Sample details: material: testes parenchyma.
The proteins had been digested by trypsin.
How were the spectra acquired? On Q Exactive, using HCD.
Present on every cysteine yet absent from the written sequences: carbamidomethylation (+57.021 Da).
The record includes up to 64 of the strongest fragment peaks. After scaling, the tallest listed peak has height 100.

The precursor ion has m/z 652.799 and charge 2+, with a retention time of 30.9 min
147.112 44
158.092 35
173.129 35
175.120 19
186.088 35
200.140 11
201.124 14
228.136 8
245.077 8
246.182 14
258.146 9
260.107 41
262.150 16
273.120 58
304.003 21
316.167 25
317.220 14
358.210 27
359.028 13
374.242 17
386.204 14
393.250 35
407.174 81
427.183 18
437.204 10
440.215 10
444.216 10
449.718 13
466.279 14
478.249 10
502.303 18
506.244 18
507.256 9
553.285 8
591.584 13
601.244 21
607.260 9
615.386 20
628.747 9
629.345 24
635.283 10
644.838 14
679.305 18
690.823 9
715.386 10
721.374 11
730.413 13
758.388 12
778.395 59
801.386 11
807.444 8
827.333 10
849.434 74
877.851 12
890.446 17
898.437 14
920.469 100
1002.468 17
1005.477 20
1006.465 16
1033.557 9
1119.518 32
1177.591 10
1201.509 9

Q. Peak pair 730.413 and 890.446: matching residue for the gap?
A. Gap of 160.033 observed, consistent with residue mass 160.031 for cysteine (C) with carbamidomethylation.

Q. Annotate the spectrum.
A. 147.112 (y1), 158.092 (a2), 186.088 (b2), 374.242 (y3), 502.303 (y4), 615.386 (y5), 730.413 (y6), 890.446 (y7), 1005.477 (y8), 1119.518 (y9)

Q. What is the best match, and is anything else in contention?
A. NANDCDIQNLK
How sure: 99%

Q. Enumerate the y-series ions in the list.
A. y1, y3, y4, y5, y6, y7, y8 and y9.

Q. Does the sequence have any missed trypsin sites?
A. There are none.